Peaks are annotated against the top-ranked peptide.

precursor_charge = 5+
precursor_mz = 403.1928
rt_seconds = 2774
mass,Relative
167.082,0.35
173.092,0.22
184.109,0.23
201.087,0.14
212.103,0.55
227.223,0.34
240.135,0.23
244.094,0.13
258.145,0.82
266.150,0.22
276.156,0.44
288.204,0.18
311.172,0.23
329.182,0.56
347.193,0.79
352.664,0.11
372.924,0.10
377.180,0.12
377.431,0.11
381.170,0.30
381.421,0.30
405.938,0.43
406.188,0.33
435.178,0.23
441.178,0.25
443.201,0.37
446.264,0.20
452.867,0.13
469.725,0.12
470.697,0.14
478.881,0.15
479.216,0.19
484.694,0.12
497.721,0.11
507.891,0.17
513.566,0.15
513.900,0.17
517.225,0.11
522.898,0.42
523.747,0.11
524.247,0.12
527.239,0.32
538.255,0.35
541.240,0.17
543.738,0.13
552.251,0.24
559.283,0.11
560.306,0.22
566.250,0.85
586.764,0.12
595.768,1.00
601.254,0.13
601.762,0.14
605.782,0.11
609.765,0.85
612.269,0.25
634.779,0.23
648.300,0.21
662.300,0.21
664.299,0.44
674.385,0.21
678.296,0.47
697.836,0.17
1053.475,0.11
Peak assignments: none made
Proposed peptide: no confident match
Neutral mass: 2010.928 Da

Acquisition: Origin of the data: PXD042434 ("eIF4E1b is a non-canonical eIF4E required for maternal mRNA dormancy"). This sample is of Danio rerio origin. Proteolytic enzyme: trypsin. Frag. method: HCD.